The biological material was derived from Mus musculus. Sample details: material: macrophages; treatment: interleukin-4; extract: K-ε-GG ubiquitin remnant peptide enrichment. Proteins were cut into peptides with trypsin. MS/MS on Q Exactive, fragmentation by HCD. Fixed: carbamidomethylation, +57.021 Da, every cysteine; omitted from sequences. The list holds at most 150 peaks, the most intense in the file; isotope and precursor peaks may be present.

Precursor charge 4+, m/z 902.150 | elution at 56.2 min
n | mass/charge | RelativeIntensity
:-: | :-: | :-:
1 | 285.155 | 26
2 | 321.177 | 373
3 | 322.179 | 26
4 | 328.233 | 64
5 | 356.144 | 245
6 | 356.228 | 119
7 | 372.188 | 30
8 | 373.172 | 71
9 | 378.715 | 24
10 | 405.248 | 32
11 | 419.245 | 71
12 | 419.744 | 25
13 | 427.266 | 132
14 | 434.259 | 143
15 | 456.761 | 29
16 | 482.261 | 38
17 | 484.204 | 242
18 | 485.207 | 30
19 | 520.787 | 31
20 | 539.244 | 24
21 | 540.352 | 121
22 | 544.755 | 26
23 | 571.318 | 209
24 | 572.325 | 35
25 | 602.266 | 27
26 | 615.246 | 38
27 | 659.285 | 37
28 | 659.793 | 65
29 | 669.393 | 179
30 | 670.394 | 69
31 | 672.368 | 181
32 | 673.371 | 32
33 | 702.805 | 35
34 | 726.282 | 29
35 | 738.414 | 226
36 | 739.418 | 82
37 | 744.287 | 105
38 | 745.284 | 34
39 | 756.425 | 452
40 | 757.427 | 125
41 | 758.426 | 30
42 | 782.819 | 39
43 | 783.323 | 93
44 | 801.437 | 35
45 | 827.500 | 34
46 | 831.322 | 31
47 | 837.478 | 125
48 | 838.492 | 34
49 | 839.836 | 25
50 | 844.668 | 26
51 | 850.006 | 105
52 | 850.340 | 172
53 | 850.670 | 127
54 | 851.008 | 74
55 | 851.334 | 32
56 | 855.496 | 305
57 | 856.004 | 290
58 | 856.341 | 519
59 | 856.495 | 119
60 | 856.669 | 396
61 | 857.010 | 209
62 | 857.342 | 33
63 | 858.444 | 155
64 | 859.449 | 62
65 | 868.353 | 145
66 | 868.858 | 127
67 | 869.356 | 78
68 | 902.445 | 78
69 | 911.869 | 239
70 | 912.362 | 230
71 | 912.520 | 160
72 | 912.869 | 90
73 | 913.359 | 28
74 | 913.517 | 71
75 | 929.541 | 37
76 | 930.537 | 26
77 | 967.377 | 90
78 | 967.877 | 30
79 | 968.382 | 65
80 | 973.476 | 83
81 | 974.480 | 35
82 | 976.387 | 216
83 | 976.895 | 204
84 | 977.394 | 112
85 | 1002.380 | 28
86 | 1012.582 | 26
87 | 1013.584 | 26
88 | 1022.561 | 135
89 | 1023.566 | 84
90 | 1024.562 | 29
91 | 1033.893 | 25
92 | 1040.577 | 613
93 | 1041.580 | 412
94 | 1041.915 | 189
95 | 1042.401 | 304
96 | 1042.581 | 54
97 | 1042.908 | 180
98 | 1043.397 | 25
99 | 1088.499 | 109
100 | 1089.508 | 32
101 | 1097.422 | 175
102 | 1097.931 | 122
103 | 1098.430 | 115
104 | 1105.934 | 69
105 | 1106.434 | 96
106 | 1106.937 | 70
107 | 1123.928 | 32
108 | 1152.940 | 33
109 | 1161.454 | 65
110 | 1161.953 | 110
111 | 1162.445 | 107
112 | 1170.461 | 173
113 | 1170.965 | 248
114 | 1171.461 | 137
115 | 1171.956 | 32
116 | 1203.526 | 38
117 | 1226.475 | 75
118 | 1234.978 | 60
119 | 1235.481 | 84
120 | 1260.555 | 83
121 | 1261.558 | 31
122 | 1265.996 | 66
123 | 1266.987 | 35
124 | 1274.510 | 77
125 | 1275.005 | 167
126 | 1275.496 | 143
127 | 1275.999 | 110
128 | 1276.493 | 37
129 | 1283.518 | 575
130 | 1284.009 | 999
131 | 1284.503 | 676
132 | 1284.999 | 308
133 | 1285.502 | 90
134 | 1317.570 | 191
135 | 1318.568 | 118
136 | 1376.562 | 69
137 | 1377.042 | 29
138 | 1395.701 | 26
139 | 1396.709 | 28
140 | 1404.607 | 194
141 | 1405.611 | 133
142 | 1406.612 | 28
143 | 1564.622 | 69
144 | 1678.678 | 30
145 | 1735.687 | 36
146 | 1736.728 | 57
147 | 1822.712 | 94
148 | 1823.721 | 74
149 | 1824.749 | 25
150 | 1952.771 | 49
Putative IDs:
1. K[GG]IALESVGQPEEQMESGNCSGGDDDWTHLSSK (0.99)
Modified residues: a diglycine remnant of ubiquitin on K1 | Chemical formula: C147H229N43O59S2 | Explained intensity: 77% | Bonds covered: 27 of 31 | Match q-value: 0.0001 | Source protein: Sequestosome-1 (Sqstm1, Q64337)
Fragment matches: 1284.009 (y(23)(2+) iso1); 1284.503 (y(23)(2+) iso2); 1040.577 (b(9)); 1283.518 (y(23)(2+)); 756.425 (b(6)); 1041.580 (b(9) iso1); 321.177 (y(3)); 1284.999 (y(23)(2+) iso3); 855.496 (b(7)); 1170.965 (y(21)(2+) iso1); 356.144 (PEE internal); 484.204 (QPEE internal); 911.869 (y(17)(2+)); 738.414 (b(6)-18); 976.387 (y(18)(2+)); 571.318 (y(5)); 976.895 (y(18)(2+) iso1); 1404.607 (y(13)); 1317.570 (y(12)); 672.368 (y(6)); 669.393 (b(5)); 1097.422 (y(20)-17(2+)); 1170.461 (y(21)(2+)); 1275.005 (y(23)-17(2+)); 912.520 (b(8)); 858.444 (y(7)); 868.353 (y(16)(2+)); 434.259 (y(4)); 1275.496 (y(23)-17(2+) iso1); 1171.461 (y(21)(2+) iso2); 1022.561 (b(9)-18); 1405.611 (y(13) iso1); 427.266 (b(3)); 868.858 (y(16)(2+) iso1); 757.427 (b(6) iso1); 837.478 (b(7)-18); 1097.931 (y(20)-17(2+) iso1); 540.352 (b(4)); 356.228 (b(2)); 856.495 (b(7) iso1); 1318.568 (y(12) iso1); 1098.430 (y(20)-17(2+) iso2); 977.394 (y(18)(2+) iso2); 1161.953 (y(21)-17(2+)); 1275.999 (y(23)-17(2+) iso2); 1088.499 (y(9)); 1162.445 (y(21)-17(2+) iso1); 744.287 (PEEQME internal); 1106.434 (y(20)(2+) iso1); 1822.712 (y(17)); 967.377 (y(18)-18(2+)); 1235.481 (y(22)(2+) iso1); 1023.566 (b(9)-18 iso1); 973.476 (y(8)); 1260.555 (y(11)); 739.418 (b(6)-18 iso1); 869.356 (y(16)(2+) iso2); 1274.510 (y(23)-18(2+)); 1226.475 (y(22)-17(2+)); 1823.721 (y(17) iso1); 373.172 (ESVG internal); 419.245 (b(7)-18(2+)); 913.517 (b(8) iso1); 1106.937 (y(20)(2+) iso2); 1564.622 (y(14)); 670.394 (b(5) iso1); 1105.934 (y(20)(2+)); 1161.454 (y(21)-18(2+)); 968.382 (y(18)-18(2+) iso2); 328.233 (a(2)); 859.449 (y(7) iso1); 1234.978 (y(22)(2+)); 1042.581 (b(9) iso2); 782.819 (y(14)(2+)); 615.246 (PEEQM internal); 1203.526 (y(10)); 1276.493 (y(23)-17(2+) iso3); 659.285 (y(12)(2+)); 1735.687 (y(16)); 974.480 (y(8) iso1); 702.805 (y(13)(2+)); 572.325 (y(5) iso1); 827.500 (a(7)); 745.284 (PEEQME internal iso1); 1089.508 (y(9) iso1); 1171.956 (y(21)(2+) iso3); 673.371 (y(6) iso1); 520.787 (b(9)(2+)); 831.322 (y(15)-17(2+)); 1261.558 (y(11) iso1); 758.426 (b(6) iso2); 485.207 (QPEE internal iso1); 1678.678 (y(15)); 372.188 (SVGQ internal); 967.877 (y(18)-18(2+) iso1); 1024.562 (b(9)-18 iso2); 456.761 (b(8)(2+)); 1396.709 (b(12) iso1); 1406.612 (y(13) iso2); 602.266 (y(10)(2+)); 1395.701 (b(12)); 1012.582 (a(9)); 285.155 (VGQ internal); 322.179 (y(3) iso1); 1013.584 (a(9) iso1); 544.755 (y(9)(2+)); 419.744 (b(7)-18(2+) iso1); 839.836 (y(15)(2+)); 378.715 (b(6)(2+))